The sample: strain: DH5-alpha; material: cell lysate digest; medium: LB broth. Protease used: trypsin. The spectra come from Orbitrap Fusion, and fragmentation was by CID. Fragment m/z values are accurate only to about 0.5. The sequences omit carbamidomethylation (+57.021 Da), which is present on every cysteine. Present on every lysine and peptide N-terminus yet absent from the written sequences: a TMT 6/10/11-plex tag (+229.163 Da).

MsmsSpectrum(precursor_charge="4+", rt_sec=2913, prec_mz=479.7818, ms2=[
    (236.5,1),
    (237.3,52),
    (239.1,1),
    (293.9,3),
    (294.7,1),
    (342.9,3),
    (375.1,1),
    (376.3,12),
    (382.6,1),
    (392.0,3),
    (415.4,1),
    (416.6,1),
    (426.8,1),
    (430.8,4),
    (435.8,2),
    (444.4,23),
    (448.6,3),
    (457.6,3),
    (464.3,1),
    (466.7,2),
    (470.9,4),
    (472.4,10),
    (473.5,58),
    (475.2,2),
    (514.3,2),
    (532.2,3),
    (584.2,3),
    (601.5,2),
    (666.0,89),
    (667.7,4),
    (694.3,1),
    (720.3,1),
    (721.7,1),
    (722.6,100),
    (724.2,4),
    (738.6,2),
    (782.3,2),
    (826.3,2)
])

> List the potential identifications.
{"LGWHHPPFEIPK": "secure, 98%"}

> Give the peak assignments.
237.3	y2²⁺
376.3	y1
430.8	b5²⁺
444.4	y9³⁺ or b9³⁺
473.5	y2
601.5	b8²⁺
666.0	y9²⁺ or b9²⁺
722.6	b10²⁺

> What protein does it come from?
Transketolase 2 (tktB, P33570), residues 276 to 287.

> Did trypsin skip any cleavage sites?
No site was missed.

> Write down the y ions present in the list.
y1 and y2.

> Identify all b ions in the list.
b5, b8 and b10.